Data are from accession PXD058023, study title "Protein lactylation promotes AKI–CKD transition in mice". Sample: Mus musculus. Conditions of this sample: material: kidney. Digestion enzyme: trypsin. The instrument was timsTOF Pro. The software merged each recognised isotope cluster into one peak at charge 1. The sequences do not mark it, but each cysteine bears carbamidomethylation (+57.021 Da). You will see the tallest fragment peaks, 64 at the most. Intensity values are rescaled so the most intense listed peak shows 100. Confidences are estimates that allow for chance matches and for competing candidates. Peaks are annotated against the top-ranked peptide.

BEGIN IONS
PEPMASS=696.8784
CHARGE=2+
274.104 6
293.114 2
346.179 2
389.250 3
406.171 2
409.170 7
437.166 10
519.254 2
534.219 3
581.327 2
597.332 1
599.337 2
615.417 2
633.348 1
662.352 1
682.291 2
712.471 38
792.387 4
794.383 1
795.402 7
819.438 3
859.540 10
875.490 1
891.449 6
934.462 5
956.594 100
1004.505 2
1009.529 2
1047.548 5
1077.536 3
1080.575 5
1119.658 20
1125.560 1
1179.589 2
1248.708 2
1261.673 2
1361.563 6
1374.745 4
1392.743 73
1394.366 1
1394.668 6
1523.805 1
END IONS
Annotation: b3 at 274.104, int(EY) at 293.114, y2 at 389.250, a4 at 409.170, b4 at 437.166, b5 at 534.219, y4 at 615.417, y5 at 712.471, y6 at 859.540, y7 at 956.594, b9 at 1004.505, y8 at 1119.658, y9 at 1248.708, prec at 1392.743
Best match: SGEYPFPLIK[hydroxyisobutyryl]R (strong)
Modified residues: hydroxyisobutyrylation on K10 | Molecular formula: C66H101N15O18 | Theoretical neutral mass: 1391.7449 Da | Error: -1.9 ppm | Matched intensity: 78% | Cleavages seen: 7 of 10 | Protein match: Medium-chain specific acyl-CoA dehydrogenase, mitochondrial (Acadm, P45952) | Position in protein: 70-80 | Taxon: Mus musculus | Measured neutral mass: 1391.742 Da | Residues the ladder does not order: S1-G2, K10-R11